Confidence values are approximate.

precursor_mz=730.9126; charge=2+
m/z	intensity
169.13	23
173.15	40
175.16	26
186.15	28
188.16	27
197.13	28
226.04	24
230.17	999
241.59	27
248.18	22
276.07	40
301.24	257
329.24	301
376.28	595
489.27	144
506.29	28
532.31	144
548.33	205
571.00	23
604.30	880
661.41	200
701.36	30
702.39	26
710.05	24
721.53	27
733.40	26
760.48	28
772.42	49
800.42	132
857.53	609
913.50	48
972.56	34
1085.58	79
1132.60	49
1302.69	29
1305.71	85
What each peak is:
169.13: PV-CO internal
197.13: PV internal
230.17: tag ion
276.07: C(cam)D internal
301.24: a1
329.24: b1
376.28: y1
489.27: b2
548.33: y3
604.30: b3
661.41: y4
701.36: b4
760.48: y5
800.42: b5
857.53: y6
913.50: b6
972.56: y7
1132.60: y8
First choice: (tmt)-VC(cam)DPVLGDK(tmt) (prob. 99%)
Modified residues: a TMT 6/10/11-plex tag on the N-terminus, carbamidomethylation on C2 and a TMT 6/10/11-plex tag on K9 | Elemental formula: C58[13C]8H111N13[15N]2O19S | Theoretical neutral mass: 1459.8110 Da | Precursor error: -0.3 ppm | Share of listed intensity explained: 86% | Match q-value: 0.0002 | Source protein: Pyridoxal kinase (PDXK, O00764) | Species: Homo sapiens | Observed mass: 1459.811 Da

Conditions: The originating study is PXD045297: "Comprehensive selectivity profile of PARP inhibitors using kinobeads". Sample: Homo sapiens. The sample: material: lysate mix of HEK293, K-562, HepG2 cells and placenta; method: kinobeads pull-down, TMT labelled. The peptides come from proteins digested with trypsin.